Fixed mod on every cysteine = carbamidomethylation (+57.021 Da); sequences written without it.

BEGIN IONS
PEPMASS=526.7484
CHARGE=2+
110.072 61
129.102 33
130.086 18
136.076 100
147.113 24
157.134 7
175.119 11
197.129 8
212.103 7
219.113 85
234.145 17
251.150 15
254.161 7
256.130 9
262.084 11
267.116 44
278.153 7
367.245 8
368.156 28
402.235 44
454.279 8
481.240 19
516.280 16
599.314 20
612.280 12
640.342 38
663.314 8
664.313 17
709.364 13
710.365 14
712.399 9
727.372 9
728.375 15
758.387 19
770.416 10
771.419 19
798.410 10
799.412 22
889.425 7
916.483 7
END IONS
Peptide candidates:
#1 YMTEHLMK (highly likely)
Modifications: none
Error: -0.8 ppm
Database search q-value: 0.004
Residues the ladder does not order: T3-L6
Interpreted peaks: 147.113 is y1 | 278.153 is y2 | 758.387 is y6 | 889.425 is y7 | 129.102 is y1-H2O | 130.086 is y1-NH3 | 267.116 is a2 | 368.156 is int TEH | 481.240 is int TEHL | 110.072 is immonium H | 136.076 is immonium Y

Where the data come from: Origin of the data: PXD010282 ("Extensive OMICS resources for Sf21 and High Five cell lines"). The study's record names Spodoptera frugiperda and Trichoplusia ni. Conditions of this sample: strain: Sf21; material: cells; extract: tryptic peptides, high pH reversed-phase prefractionated; method: MaxQuant Andromeda peak list, HCD FTMS. Digestion protease: trypsin. Charge deconvolution was applied to those fragments whose charge was readable.